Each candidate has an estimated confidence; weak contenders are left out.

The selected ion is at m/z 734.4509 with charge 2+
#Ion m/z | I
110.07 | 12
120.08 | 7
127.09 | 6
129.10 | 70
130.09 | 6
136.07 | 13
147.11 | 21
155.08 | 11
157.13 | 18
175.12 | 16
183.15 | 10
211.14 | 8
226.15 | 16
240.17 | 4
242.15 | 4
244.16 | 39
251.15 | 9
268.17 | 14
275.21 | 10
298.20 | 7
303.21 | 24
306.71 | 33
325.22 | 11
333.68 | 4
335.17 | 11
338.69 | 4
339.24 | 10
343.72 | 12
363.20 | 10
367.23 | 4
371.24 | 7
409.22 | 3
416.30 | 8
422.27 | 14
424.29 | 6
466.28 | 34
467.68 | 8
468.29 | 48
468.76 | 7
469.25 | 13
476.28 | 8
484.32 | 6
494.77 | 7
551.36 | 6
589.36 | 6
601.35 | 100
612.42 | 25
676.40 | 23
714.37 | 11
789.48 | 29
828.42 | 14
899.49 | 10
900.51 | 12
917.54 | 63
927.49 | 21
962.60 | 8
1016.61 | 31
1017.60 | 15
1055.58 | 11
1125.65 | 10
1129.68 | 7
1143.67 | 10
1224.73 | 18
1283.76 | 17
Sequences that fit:
1. AIGPLVQLSLLSTR 0.99
Mods: none | Chemical formula: C66H118N18O19 | Precursor mass error: +3.5 ppm | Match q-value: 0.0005 | Protein's organism: Vibrio cholerae | Observed mass: 1466.887 Da
Peak labels: a2 157.13, y1 175.12, b3 242.15, int. IGP 268.17, y3 363.20, int. GPLV 367.23, y4 476.28, b6 551.36, y5 589.36, y6 676.40, y7 789.48, y8-NH3 900.51, y8 917.54, y9 1016.61, y10 1129.68, y12 1283.76

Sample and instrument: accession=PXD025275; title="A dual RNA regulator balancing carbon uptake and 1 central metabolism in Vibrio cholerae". Sample: Vibrio cholerae O1 biovar El Tor str. N16961. Sample conditions: material: cell lysate immunoprecipitate; genotype: wild type with SPA-tagged vcdP over-expression plasmid; treatment: anti-FLAG pull-down; medium: LB; time: mid-log phase. The peptides come from proteins digested with trypsin. For these measurements the instrument was Q Exactive Plus and fragmentation was done by HCD.